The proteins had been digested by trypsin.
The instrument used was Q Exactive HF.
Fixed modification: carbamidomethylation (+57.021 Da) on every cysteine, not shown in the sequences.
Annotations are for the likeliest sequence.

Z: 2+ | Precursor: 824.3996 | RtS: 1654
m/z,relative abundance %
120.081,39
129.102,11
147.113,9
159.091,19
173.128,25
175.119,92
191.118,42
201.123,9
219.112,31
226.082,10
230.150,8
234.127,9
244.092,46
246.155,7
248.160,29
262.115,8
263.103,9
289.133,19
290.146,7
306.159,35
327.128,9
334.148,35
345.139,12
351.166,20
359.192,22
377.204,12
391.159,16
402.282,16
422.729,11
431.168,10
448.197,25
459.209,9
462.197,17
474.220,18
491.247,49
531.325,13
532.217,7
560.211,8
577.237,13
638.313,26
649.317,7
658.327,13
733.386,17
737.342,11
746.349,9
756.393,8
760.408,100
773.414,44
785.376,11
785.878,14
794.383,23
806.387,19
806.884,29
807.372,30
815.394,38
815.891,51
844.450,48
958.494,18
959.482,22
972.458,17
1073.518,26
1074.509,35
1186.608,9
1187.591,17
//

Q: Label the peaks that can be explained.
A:
y1 +R 175.12
y2 +D 290.15
b2 +SI 201.12
b4 +EE 459.21
b8 972.46
b9 +T 1073.52
b12++ +ERD 737.34
y5-H2O 658.33
a2 173.13
prec-H2O++ 815.39
prec-NH3++ 815.89

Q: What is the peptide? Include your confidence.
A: SIEEIERDTERDR - 99%

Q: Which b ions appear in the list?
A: b2, b4, b8, b9 and b12.

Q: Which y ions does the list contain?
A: y1 and y2.